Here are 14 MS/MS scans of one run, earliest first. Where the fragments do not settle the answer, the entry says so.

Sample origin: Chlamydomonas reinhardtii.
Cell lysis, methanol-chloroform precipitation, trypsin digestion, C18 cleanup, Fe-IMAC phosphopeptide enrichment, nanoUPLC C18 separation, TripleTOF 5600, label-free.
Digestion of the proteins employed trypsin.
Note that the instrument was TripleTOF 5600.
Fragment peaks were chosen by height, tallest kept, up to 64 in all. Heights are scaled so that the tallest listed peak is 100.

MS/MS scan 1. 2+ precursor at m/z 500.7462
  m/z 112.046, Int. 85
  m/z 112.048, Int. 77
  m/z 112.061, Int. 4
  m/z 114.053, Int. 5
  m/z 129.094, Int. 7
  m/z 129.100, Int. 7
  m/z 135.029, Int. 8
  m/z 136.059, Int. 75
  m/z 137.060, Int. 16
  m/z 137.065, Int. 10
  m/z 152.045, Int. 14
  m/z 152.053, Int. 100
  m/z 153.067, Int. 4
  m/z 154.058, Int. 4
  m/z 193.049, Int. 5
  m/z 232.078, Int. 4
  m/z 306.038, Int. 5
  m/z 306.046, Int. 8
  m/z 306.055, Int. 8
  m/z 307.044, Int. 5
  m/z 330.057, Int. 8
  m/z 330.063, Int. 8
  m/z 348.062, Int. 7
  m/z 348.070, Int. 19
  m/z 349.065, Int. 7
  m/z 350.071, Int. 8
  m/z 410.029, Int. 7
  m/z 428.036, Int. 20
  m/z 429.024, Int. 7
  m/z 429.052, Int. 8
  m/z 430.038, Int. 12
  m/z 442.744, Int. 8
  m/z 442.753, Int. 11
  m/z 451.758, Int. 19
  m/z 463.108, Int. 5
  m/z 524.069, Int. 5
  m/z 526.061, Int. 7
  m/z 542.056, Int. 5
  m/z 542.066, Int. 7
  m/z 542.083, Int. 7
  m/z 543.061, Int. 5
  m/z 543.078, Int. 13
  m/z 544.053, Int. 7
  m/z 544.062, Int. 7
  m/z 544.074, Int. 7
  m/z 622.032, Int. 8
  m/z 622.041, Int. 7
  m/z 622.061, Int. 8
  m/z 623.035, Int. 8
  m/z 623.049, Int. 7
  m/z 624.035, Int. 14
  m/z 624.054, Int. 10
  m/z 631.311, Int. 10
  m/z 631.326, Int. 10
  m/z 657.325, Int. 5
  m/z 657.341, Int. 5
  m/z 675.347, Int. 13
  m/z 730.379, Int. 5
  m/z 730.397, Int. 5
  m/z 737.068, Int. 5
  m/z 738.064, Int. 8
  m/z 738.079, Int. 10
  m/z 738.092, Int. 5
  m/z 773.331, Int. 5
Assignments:
  773.331 y7
  675.347 y7-98
  451.758 p-98(2+)
Call: KVAT[Phospho]STGTR
Confidence in the match: speculative, 25%
Other contenders: KVATS[Phospho]TGTR, speculative, 20%; KVATST[Phospho]GTR, speculative, 10%; KVATSTGT[Phospho]R, speculative, 5%
Positional isomers that this scan does not fully resolve.

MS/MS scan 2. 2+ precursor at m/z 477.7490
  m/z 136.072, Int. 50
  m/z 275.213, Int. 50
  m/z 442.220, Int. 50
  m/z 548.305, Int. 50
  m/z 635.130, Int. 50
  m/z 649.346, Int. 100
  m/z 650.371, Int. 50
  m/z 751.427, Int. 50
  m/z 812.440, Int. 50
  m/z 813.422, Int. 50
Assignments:
  275.213 y2
  548.305 y5
  649.346 y6
Call: AAYTTGDKK
Confidence in the match: good, 90%
From protein: Uncharacterized protein (CHLRE_01g013700v5, A8HPF4) | Taxon: Chlamydomonas reinhardtii

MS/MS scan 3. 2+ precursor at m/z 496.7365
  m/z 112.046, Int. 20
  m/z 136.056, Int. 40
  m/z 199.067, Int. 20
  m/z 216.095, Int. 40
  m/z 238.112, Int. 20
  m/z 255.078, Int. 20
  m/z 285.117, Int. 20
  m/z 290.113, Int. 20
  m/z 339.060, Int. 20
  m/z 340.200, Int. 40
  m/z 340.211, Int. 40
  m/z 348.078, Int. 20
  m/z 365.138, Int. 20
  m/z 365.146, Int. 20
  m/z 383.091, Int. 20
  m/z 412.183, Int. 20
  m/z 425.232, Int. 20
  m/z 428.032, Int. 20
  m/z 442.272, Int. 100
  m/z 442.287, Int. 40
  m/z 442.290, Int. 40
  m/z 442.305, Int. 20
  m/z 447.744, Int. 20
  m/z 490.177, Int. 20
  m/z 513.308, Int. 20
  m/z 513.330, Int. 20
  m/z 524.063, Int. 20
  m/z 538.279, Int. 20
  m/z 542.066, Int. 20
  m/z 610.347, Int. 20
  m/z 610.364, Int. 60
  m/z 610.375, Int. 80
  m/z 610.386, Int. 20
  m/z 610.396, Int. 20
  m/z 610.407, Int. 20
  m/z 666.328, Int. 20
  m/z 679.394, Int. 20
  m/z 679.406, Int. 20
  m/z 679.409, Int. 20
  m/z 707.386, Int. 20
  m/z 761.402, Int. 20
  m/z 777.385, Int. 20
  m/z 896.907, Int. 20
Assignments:
  442.272 y4
  513.308 y5
  610.364 y6
  216.095 b2
  383.091 b3
  199.067 b2-17
  285.117 b3-98
Call: TNS[Phospho]PAPVAR
Confidence in the match: firm, 99%
From protein: Uncharacterized protein (CHLRE_09g399701v5, A0A2K3DEX7) | Taxon: Chlamydomonas reinhardtii

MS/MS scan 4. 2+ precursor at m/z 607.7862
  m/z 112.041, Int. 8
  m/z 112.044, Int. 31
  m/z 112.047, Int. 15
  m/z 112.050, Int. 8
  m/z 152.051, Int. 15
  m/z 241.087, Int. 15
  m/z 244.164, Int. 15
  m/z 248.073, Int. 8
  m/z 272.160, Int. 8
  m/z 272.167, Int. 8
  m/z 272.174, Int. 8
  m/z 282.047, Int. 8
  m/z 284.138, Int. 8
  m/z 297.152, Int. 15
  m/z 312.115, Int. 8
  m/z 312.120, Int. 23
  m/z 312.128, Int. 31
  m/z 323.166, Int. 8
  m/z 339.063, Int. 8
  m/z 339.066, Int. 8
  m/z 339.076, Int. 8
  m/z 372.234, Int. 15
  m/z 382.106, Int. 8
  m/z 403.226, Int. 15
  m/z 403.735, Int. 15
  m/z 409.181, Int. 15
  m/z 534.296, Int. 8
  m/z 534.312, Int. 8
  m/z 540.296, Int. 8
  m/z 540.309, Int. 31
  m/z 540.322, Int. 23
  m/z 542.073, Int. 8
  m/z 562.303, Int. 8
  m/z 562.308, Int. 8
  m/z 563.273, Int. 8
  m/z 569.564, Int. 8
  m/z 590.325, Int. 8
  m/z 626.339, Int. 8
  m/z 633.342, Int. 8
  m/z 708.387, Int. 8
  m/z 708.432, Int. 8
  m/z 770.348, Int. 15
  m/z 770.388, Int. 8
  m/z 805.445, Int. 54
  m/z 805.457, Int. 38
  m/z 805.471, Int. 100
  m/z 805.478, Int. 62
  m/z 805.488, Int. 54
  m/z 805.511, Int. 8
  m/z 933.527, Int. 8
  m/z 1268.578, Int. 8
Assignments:
  244.164 y2
  540.309 y6
  708.387 y8
  805.457 y9
  403.226 y9(2+)
  933.527 y11
  282.047 b3
  339.066 b4
  312.128 b5-98
  409.181 b6-98
  297.152 APAG internal
Call: S[Phospho]GGGAPPAPAGAPK
Confidence in the match: good, 90%
From protein: Arf-GAP domain-containing protein (CHLRE_17g715350v5, A0A2K3CPX5) | Taxon: Chlamydomonas reinhardtii

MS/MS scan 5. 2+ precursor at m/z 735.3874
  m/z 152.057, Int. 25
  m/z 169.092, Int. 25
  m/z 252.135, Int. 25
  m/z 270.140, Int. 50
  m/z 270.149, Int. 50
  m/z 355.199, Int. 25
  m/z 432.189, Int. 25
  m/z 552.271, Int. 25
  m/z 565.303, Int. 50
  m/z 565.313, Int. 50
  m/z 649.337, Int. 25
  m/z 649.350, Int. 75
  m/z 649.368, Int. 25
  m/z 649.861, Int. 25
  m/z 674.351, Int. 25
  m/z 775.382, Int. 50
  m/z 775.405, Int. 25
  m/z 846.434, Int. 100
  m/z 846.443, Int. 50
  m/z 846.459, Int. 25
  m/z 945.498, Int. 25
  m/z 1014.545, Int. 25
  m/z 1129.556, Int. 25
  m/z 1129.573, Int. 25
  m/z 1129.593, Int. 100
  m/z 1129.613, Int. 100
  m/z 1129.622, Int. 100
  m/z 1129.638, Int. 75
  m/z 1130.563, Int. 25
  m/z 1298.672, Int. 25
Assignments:
  674.351 y8
  775.405 y9
  846.434 y10
  945.498 y11
  1129.593 y13
  565.303 y13(2+)
  649.337 y15(2+)
  270.149 b3
  1014.545 y12-18
  252.135 b3-18
  355.199 APSV internal
Call: ATPAPSVATGGPASASK
Confidence in the match: good, 90%
From protein: Uncharacterized protein (CHLRE_02g077401v5, A0A2K3E099) | Taxon: Chlamydomonas reinhardtii

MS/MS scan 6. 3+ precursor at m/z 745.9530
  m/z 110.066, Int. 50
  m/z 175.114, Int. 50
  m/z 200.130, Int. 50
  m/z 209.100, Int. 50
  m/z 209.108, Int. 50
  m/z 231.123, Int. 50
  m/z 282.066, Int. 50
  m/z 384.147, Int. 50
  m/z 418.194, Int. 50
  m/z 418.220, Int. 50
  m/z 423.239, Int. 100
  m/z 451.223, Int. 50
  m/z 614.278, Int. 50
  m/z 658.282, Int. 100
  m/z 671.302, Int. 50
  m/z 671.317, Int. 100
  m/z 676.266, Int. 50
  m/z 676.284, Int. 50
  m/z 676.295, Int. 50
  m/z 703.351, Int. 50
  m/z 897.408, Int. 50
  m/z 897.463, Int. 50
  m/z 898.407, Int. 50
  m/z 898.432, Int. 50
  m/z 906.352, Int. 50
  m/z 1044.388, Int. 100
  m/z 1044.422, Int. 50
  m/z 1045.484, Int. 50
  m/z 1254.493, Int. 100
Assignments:
  676.295 y6
  906.352 y8
  209.100 b2
  451.223 b4
  671.317 b6
  897.408 b8
  658.282 y6-18
  898.407 b8 M+1
Call: HALEYGPEVS[Phospho]S[Phospho]DDEEEGGR
Confidence in the match: good, 90%
From protein: Kri1-like C-terminal domain-containing protein (CHLRE_10g441450v5, A0A2K3DAJ4) | Taxon: Chlamydomonas reinhardtii

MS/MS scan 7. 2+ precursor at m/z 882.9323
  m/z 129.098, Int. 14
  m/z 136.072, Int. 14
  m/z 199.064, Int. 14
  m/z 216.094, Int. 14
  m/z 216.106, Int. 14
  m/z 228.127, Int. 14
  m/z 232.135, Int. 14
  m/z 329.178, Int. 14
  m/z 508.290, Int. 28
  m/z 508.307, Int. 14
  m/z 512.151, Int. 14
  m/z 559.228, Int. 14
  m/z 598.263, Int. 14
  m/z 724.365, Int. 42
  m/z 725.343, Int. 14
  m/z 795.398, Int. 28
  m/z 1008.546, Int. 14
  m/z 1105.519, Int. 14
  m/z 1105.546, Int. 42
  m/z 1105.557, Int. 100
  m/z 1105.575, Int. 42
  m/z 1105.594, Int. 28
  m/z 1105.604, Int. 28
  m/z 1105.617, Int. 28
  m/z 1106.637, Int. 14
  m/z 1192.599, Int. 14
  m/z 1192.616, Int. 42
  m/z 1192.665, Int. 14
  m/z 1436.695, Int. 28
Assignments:
  508.290 y4
  724.365 y6
  795.398 y7
  1105.557 y10
  1192.599 y11
  329.178 b3
Call: LNTDESPNVASEYGIR
Confidence in the match: good, 90%
From protein: Thioredoxin M-type, chloroplastic (TRXM, P23400) | Taxon: Chlamydomonas reinhardtii

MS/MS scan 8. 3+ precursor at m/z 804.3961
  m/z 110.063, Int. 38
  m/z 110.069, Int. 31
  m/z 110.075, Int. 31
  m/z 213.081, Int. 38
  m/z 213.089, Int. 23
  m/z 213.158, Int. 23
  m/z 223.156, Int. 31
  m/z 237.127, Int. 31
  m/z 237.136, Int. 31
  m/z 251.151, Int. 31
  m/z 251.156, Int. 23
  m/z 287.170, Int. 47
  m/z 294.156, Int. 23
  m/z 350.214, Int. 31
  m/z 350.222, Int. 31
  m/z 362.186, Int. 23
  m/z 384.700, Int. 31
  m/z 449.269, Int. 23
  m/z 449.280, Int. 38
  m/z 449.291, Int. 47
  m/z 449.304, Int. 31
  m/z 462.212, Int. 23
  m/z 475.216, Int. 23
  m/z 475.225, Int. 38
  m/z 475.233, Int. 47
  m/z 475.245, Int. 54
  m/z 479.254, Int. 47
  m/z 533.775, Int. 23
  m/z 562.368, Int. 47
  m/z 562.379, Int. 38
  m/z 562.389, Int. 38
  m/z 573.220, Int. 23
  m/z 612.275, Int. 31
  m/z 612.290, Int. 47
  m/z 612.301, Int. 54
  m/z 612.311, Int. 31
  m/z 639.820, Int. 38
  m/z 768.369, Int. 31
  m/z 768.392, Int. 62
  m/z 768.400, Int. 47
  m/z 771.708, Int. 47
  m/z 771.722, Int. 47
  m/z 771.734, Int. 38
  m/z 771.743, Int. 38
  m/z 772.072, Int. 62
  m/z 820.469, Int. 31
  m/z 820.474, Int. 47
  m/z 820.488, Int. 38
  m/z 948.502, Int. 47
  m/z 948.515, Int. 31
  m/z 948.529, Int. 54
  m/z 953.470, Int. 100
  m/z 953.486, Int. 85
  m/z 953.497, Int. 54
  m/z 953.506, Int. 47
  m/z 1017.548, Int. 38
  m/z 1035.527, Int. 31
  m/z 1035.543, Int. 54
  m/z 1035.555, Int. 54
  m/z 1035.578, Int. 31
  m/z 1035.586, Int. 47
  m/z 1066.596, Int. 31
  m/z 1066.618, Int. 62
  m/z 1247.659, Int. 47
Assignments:
  573.220 y5
  213.158 b2
  449.291 b4
  562.368 b5
  820.469 b7
  948.515 b8
  1035.543 b9
  948.502 b18(2+)
  287.170 y3-98
  475.233 y5-98
  612.290 y6-98
  768.392 y8-98
  384.700 y8-98(2+)
  953.470 y10-98
  533.775 y11-98(2+)
  639.820 y13-98(2+)
  1017.548 b9-18
  771.722 p-98(3+)
  294.156 GVH internal
  350.222 LVH internal
  110.069 immonium H
Call: VLVHIEEQSPDIGQGVHGMGT[Phospho]K
Confidence in the match: firm, 99%
From protein: S-adenosylmethionine synthase (METM, A8HYU5) | Taxon: Chlamydomonas reinhardtii

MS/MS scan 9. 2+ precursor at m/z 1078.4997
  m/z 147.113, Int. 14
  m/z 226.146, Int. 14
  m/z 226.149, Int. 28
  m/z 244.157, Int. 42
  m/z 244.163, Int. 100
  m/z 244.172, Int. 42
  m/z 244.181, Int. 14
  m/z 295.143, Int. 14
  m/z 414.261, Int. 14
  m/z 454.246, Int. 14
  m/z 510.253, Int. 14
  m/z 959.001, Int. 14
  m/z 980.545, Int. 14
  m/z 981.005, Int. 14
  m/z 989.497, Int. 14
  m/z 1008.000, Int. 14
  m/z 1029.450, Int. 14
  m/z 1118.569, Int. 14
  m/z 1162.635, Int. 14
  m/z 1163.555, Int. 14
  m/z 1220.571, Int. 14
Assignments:
  147.113 y1
  244.163 y2
  1163.555 b10
Call: TS[Phospho]VNPLERVSDT[Phospho]PADGIPK
Confidence in the match: speculative, 20%
Other contenders: T[Phospho]SVNPLERVSDT[Phospho]PADGIPK, speculative, 15%; TSVNPLERVS[Phospho]DT[Phospho]PADGIPK, speculative, 10%; TS[Phospho]VNPLERVS[Phospho]DTPADGIPK, speculative, 5%
Positional isomers that this scan does not fully resolve.

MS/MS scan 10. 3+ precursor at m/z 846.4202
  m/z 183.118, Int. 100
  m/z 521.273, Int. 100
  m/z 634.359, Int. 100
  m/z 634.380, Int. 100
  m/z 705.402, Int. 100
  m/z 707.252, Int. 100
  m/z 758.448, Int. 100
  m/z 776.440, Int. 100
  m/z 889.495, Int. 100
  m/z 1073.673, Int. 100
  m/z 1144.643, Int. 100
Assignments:
  521.273 y5
  634.359 y6
  705.402 y7
  776.440 y8
  889.495 y9
  707.252 b7-18
Call: RASGDGT[Phospho]PGGAGGGGGTAALLAALASSTR
Confidence in the match: speculative, 35%
Other contenders: RAS[Phospho]GDGTPGGAGGGGGTAALLAALASSTR, speculative, 15%; RASGDGTPGGAGGGGGT[Phospho]AALLAALASSTR, speculative, 5%
Positional isomers that this scan does not fully resolve.

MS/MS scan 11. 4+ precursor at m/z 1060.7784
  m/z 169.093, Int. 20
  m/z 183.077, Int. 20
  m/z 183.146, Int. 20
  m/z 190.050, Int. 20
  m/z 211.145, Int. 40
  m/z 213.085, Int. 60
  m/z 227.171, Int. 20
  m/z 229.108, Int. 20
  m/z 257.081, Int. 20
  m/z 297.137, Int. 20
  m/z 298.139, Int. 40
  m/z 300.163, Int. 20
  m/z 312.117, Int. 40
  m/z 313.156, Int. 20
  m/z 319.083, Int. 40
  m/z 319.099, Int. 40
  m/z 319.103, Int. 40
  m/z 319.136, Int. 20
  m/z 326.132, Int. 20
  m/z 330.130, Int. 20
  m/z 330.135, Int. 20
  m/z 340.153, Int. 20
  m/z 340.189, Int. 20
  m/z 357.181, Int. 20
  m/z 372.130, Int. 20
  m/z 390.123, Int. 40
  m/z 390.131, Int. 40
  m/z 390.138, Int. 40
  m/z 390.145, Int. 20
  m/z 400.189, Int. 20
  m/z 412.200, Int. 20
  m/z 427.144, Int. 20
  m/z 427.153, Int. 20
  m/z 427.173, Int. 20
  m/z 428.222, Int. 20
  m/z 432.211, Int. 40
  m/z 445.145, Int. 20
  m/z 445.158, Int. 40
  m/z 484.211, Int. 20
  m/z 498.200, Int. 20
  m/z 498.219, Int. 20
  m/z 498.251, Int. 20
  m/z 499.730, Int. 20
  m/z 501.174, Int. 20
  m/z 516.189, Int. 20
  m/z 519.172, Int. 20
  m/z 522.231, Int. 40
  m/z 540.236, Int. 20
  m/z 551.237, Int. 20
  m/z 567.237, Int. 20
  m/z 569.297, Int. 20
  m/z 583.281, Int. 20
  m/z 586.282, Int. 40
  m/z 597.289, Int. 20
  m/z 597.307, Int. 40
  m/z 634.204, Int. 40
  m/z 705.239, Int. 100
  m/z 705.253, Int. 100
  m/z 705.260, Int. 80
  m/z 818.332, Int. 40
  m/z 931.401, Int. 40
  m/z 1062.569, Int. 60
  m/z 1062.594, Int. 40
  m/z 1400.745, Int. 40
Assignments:
  1400.745 y13
  190.050 b1
  319.099 b2
  390.131 b3
  519.172 b4
  634.204 b5
  705.239 b6
  818.332 b7
  931.401 b8
  326.132 b3-64
  501.174 b4-18
  298.139 PAE internal
  312.117 EAE-18 internal
  330.130 EAE internal
  445.158 EAED internal
  484.211 PTNGN internal
  498.219 PAEEA internal
  597.289 PAEEAV internal
Call: [Acetyl]-M[Oxidation]EAEDALIQEVPAEEAVAETAPTNGNTPIEPDLASGNFIK
Confidence in the match: tentative, 60%

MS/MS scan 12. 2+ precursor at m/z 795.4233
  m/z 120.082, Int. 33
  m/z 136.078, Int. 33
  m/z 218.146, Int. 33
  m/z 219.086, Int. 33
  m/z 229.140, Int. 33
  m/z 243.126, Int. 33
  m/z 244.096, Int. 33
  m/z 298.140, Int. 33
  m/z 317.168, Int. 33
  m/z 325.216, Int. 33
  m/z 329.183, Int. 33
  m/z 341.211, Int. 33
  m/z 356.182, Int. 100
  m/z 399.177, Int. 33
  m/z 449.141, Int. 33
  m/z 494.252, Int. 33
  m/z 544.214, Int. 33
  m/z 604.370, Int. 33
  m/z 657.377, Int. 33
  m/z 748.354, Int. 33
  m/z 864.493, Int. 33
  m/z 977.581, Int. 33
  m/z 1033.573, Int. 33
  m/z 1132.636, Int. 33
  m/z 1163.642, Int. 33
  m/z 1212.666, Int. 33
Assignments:
  218.146 y2
  494.252 y4
  864.493 y8
  977.581 y9
  1163.642 y11
  356.182 b3
  120.082 immonium F
Call: [Acetyl]-ALEAGELAVTVEFAK
Confidence in the match: good, 90%
From protein: C2 domain-containing protein (CHLRE_02g110350v5, A0A2K3E2Y6) | Taxon: Chlamydomonas reinhardtii

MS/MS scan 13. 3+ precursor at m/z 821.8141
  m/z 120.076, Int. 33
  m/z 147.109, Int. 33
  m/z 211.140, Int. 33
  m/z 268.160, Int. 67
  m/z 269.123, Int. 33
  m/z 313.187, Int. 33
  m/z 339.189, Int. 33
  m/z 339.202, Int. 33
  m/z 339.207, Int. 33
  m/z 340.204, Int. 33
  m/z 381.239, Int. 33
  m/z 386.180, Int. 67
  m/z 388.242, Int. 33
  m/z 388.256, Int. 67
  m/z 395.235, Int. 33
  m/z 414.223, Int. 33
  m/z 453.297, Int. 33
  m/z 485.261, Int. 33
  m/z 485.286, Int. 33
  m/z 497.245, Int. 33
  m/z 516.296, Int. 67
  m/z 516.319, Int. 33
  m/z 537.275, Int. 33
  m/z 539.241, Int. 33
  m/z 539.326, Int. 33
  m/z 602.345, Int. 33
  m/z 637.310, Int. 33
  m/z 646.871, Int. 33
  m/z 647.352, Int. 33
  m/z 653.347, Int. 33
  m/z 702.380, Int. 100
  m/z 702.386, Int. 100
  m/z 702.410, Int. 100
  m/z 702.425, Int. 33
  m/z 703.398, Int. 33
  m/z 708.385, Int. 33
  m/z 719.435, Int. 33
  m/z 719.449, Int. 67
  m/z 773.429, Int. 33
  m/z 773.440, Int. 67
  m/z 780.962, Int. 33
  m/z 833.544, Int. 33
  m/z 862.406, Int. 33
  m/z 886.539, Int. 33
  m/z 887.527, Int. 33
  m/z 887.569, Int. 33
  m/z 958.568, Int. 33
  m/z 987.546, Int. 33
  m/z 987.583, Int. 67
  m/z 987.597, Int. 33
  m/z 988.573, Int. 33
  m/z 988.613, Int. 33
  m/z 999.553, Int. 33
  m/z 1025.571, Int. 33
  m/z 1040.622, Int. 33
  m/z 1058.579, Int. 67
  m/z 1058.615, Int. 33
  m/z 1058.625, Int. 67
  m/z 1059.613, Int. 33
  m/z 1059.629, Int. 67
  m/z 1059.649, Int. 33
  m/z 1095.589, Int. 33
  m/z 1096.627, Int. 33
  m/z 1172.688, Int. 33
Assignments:
  388.256 y4
  516.319 y5
  702.386 y6
  773.429 y7
  987.546 y9
  1058.615 y10
  211.140 b2
  719.449 b7
  485.286 y9-18(2+)
  702.425 b7-17
  958.568 b10-18
  1059.613 b11-18
  313.187 GAIA internal
  339.202 PLQ internal
  386.180 AWQ internal
Call: LPVAPLQLSGTSGAIATLAWQVAAK
Confidence in the match: good, 90%
From protein: Uncharacterized protein (CHLRE_16g680000v5, A8J3U9) | Taxon: Chlamydomonas reinhardtii

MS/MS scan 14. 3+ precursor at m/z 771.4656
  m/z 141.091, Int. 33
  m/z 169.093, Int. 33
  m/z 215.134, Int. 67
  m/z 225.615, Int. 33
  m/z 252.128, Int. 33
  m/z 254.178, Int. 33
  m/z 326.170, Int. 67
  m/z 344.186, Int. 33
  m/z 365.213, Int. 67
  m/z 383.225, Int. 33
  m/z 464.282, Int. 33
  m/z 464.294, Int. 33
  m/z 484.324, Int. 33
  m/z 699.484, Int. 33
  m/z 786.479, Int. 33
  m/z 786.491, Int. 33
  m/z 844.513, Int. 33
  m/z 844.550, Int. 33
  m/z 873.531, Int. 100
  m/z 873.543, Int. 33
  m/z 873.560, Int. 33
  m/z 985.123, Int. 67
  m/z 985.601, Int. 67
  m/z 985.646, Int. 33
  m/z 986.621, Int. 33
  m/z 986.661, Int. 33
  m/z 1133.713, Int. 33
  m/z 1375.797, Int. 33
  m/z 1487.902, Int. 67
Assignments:
  484.324 y4
  786.479 y7
  873.531 y8
  986.621 y9
  1487.902 y13
  844.513 y15(2+)
  344.186 b3
  326.170 b3-18
Call: ELTPAITVLQLFLSSSKPVLR
Confidence in the match: good, 90%
From protein: Coatomer subunit gamma (CHLRE_06g310750v5, A0A2K3DRN1) | Taxon: Chlamydomonas reinhardtii